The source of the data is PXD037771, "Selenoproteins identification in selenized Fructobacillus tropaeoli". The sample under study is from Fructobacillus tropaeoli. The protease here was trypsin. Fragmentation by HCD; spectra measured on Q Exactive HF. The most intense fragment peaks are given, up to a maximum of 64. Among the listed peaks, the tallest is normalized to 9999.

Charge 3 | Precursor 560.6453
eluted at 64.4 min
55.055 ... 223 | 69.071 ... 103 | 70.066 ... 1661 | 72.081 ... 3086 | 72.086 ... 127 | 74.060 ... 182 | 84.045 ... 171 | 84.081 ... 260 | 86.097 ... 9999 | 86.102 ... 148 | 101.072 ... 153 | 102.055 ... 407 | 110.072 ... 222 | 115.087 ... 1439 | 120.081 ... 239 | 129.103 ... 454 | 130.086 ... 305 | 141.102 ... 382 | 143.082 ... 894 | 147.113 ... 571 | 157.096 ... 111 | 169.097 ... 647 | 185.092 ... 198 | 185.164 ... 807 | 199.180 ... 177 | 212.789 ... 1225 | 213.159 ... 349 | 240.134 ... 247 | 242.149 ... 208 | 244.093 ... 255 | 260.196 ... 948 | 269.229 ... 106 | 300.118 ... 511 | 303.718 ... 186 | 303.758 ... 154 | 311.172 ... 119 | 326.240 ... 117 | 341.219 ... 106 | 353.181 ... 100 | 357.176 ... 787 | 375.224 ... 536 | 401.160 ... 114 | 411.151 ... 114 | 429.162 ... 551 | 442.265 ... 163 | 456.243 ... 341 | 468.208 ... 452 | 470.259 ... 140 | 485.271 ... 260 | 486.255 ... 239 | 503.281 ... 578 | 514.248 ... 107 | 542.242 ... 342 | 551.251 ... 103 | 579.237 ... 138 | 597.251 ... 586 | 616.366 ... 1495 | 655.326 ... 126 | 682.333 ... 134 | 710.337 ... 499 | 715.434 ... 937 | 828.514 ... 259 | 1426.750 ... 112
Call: AAPAPSDELLVLQDIK (99%)
Modified residues: none | Calculated monoisotopic mass: 1678.9142 Da | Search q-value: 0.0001 | Source protein: Large-conductance mechanosensitive channel (mscL2, A0A3F3H245) | Order not fixed by the main ion series: P5-L9
Fragment annotation:
y1: 147.113
y1^2: 74.060
y2: 260.196
y3: 375.224
y4: 503.281
y5: 616.366
y6: 715.434
y7: 828.514
b2: 143.082
b3: 240.134
b4: 311.172
y1-18: 129.103
y1-17: 130.086
y4-18: 485.271
y4-17: 486.255
a2: 115.087
AP-28 internal: 141.102
PS-28 internal: 157.096
AP internal: 169.097
PS internal: 185.092
LV-28 internal: 185.164
LV internal: 213.159
LQ internal: 242.149
QD internal: 244.093
PSD internal: 300.118
VLQ internal: 341.219
PAPS internal: 353.181
LQD internal: 357.176
PSDE internal: 429.162
VLQD internal: 456.243
PAPSD internal: 468.208
LQDI internal: 470.259
PSDEL internal: 542.242
PAPSDE internal: 597.251
PSDELL internal: 655.326
imm. P: 70.066
imm. V: 72.081
imm. E-18: 84.045
imm. K-17: 84.081
imm. L/I: 86.097
imm. Q: 101.072
imm. E: 102.055